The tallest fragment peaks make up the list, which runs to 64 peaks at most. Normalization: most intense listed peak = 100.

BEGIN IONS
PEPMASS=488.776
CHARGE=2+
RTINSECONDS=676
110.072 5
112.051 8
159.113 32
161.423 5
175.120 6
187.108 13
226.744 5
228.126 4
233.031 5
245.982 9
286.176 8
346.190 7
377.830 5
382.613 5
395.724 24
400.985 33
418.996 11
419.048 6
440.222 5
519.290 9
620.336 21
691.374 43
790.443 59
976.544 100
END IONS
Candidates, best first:
  SVVATSKER, 0.99
PTMs: none
Monoisotopic mass: 975.5349 Da
Intensity explained: 75%
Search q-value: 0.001
Residues whose order the peaks leave open: S1-V2, S6-E8
Annotated peaks:
a2 159.113
y1 175.120
b2 187.108
b3 286.176
y6++ 346.190
y7++ 395.724
y4 519.290
y5 620.336
y6 691.374
y7 790.443
parent 976.544

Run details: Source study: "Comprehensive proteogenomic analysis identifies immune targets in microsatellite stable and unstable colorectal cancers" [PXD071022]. The sample derives from Homo sapiens. Peptides analyzed as is, no protease digest. MS/MS acquired on Orbitrap Ascend.